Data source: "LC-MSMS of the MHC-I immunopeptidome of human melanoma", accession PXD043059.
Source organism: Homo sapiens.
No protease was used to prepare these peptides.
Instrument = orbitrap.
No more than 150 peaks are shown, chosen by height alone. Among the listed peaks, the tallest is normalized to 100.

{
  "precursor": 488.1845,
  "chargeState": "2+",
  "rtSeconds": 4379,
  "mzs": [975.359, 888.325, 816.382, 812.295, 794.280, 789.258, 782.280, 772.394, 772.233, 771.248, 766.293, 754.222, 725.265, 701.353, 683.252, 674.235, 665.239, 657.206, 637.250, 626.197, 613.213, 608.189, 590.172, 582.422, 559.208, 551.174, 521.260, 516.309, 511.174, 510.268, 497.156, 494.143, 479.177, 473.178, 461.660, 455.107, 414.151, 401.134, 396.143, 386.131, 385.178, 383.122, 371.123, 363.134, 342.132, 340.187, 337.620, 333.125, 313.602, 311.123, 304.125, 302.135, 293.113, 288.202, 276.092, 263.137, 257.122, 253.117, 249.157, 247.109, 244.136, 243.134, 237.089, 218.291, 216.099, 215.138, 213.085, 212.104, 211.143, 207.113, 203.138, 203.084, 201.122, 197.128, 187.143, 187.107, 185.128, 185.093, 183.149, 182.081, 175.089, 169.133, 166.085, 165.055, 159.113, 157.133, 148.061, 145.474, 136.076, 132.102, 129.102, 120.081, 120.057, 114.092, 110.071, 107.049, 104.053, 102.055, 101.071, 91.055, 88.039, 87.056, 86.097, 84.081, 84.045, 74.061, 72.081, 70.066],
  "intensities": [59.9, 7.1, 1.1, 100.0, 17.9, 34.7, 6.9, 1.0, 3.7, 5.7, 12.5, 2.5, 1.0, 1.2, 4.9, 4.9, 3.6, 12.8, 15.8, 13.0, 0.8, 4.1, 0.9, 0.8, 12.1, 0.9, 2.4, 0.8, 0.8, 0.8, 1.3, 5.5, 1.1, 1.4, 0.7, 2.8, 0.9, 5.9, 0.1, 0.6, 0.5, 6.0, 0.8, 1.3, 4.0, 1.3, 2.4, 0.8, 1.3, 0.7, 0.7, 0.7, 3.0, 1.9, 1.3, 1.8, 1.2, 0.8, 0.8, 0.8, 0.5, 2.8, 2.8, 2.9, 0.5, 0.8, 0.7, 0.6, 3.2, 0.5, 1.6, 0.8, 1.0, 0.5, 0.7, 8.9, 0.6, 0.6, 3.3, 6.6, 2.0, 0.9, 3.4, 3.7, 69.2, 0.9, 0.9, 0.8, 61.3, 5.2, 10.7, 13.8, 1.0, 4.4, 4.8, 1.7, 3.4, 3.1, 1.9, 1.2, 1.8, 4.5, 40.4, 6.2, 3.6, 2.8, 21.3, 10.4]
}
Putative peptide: VSDTDM(ox)EY, probability 95%
PTMs: oxidation on M6
Formula: C39H58N8O19S
Theoretical neutral mass: 974.3539 Da
Precursor error: +0.6 ppm
Bond coverage: 4 of 7
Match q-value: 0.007
Peak annotations: 812.30: y7-CH4SO, 159.11: a2, 136.08: Y immonium, 975.36: precursor, 789.26: y6, 72.08: V immonium, 794.28: b7, 637.25: a6, 766.29: a7, 187.11: b2, 182.08: y1, 771.25: y6-H2O, 674.24: y5, 84.05: E-H2O immonium, 665.24: b6, 104.05: M immonium, 102.06: E immonium, 293.11: y2-H2O, 74.06: T immonium, 88.04: D immonium, 479.18: precursor-H2O++, 725.27: y6-CH4SO, 302.14: b3, 311.12: y2, 385.18: b4-H2O